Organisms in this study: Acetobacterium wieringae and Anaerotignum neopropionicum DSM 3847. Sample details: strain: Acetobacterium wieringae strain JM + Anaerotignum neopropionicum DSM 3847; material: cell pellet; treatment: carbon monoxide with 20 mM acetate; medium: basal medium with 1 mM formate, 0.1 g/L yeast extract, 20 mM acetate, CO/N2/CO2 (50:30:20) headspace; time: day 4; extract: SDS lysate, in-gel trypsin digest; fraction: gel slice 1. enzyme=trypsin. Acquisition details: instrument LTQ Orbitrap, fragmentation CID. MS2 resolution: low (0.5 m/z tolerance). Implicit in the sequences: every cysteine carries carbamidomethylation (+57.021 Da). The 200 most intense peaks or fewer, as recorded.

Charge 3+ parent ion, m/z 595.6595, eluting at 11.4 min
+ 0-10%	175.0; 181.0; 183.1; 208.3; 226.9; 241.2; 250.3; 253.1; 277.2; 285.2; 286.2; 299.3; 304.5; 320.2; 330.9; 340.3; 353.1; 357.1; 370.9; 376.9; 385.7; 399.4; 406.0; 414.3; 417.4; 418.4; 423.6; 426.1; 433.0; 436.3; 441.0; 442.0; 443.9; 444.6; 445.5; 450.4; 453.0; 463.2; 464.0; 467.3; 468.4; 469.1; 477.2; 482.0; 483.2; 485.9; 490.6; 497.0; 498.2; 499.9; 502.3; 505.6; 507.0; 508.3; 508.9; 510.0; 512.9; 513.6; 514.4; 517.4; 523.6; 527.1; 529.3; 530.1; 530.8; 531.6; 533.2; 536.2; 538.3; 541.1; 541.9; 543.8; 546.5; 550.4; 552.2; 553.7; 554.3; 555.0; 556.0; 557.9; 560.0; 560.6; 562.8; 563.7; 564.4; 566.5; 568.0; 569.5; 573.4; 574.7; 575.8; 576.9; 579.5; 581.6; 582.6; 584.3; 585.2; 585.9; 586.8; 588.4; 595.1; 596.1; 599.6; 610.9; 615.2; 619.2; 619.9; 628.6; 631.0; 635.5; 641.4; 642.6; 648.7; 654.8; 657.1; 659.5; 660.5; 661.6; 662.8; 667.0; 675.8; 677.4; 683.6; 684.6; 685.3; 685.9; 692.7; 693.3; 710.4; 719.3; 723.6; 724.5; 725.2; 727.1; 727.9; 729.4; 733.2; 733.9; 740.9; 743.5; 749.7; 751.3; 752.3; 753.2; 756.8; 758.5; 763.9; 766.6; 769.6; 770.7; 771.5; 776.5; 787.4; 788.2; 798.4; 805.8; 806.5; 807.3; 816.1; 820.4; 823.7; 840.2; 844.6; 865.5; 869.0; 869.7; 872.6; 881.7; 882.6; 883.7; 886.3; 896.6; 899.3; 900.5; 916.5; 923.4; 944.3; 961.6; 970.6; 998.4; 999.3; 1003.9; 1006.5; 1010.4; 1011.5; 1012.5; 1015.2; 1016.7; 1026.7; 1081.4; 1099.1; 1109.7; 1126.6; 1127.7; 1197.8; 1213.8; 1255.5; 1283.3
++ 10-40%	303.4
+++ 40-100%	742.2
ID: SAELVRNAEIALTNQR
Probability: 40%
Neutral mass: 1783.957 Da
Fragment annotation: 175.0 -> y1 | 303.4 -> y2 | 385.7 -> b7 2+ | 485.9 -> b9 2+ | 733.2 -> b14-H2O 2+ | 742.2 -> b14 2+ | 770.7 -> b7 | 771.5 -> b7 M+1